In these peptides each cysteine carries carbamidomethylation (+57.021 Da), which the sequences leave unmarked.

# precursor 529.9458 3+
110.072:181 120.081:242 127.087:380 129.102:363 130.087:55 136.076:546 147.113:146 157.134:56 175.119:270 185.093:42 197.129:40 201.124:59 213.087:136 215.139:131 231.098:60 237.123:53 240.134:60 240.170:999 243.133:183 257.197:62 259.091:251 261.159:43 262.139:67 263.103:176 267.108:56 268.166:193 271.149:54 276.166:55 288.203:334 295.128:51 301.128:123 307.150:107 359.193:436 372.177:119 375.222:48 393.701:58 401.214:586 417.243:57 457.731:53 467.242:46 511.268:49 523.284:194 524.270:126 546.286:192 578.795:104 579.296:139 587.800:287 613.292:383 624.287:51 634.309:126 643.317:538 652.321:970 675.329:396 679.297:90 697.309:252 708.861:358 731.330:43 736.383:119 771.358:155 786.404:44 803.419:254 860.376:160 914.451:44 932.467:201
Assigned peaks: 175.119 [y1+], 288.203 [y2+], 417.243 [y3+], 546.286 [y4+], 675.329 [y5+], 803.419 [y6+], 932.467 [y7+], 523.284 [y8++], 587.800 [y9++], 652.321 [y10++], 708.861 [y11++], 786.404 [y6-NH3+], 393.701 [y6-NH3++], 914.451 [y7-H2O+], 457.731 [y7-H2O++], 578.795 [y9-H2O++], 643.317 [y10-H2O++], 268.166 [b2-NH3+], 257.197 [a2+], 524.270 [precursor-NH3+++], 372.177 [LEE internal], 579.296 [y9-H2O++ isotope]
Possible identities:
* [Carbamyl]-KLEELEKEEELR [98%]
PTMs: carbamylation on the N-terminus; Precursor mass error: +0.3 ppm; Explained intensity: 41%; Protein match: GTP-binding protein 4 (GTPBP4, Q9BZE4); Location: 449-460; Measured neutral mass: 1586.816 Da

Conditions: Sampled organism(s): Homo sapiens. Cleaved with trypsin. Precursors were fragmented using HCD.